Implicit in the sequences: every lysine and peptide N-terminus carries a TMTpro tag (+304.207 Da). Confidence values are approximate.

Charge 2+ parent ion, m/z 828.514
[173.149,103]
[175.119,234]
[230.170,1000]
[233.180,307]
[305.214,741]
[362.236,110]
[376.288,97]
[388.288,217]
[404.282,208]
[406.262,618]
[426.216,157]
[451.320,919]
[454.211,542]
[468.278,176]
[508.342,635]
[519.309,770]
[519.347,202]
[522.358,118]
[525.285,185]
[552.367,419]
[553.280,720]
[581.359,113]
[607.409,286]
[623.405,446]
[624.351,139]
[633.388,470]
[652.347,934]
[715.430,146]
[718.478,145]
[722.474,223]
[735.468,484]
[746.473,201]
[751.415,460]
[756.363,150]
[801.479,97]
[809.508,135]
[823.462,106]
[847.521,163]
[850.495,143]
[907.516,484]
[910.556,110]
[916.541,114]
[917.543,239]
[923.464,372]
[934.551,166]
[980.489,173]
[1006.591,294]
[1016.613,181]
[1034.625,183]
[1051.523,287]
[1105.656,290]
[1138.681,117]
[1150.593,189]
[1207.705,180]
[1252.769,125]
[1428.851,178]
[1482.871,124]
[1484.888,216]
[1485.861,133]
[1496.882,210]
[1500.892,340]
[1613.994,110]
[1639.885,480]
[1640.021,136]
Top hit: TLNLTSVATK [very strong]
Chemical formula: C61[13C]14H132N14[15N]4O22
Cleavages seen: 9 of 9
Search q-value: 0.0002
Protein's organism: Mus musculus
Order not shown by the fragments: none
What each peak is:
[173.149,103] [unassigned]
[175.119,234] [unassigned]
[230.170,1000] [unassigned]
[233.180,307] [unassigned]
[305.214,741] [cleaved tag]
[362.236,110] [unassigned]
[376.288,97] [unassigned]
[388.288,217] [unassigned]
[404.282,208] [unassigned]
[406.262,618] [b1]
[426.216,157] [unassigned]
[451.320,919] [y1]
[454.211,542] [unassigned]
[468.278,176] [unassigned]
[508.342,635] [unassigned]
[519.309,770] [unassigned]
[519.347,202] [b2]
[522.358,118] [unassigned]
[525.285,185] [unassigned]
[552.367,419] [y2]
[553.280,720] [unassigned]
[581.359,113] [unassigned]
[607.409,286] [unassigned]
[623.405,446] [y3]
[624.351,139] [unassigned]
[633.388,470] [b3]
[652.347,934] [unassigned]
[715.430,146] [unassigned]
[718.478,145] [a4]
[722.474,223] [y4]
[735.468,484] [unassigned]
[746.473,201] [b4]
[751.415,460] [unassigned]
[756.363,150] [unassigned]
[801.479,97] [unassigned]
[809.508,135] [y5]
[823.462,106] [unassigned]
[847.521,163] [b5]
[850.495,143] [unassigned]
[907.516,484] [unassigned]
[910.556,110] [y6]
[916.541,114] [b6-18]
[917.543,239] [unassigned]
[923.464,372] [unassigned]
[934.551,166] [b6]
[980.489,173] [unassigned]
[1006.591,294] [unassigned]
[1016.613,181] [unassigned]
[1034.625,183] [unassigned]
[1051.523,287] [unassigned]
[1105.656,290] [unassigned]
[1138.681,117] [unassigned]
[1150.593,189] [unassigned]
[1207.705,180] [unassigned]
[1252.769,125] [unassigned]
[1428.851,178] [unassigned]
[1482.871,124] [unassigned]
[1484.888,216] [unassigned]
[1485.861,133] [unassigned]
[1496.882,210] [unassigned]
[1500.892,340] [unassigned]
[1613.994,110] [unassigned]
[1639.885,480] [unassigned]
[1640.021,136] [unassigned]

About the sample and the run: The sample comes from Mus musculus. Sample conditions: strain: C57BL/6J; genotype: wild type; mixed in run: ages 6, 15, 24 and 30 months. Digestion: trypsin. MS/MS acquired on Orbitrap Fusion Lumos.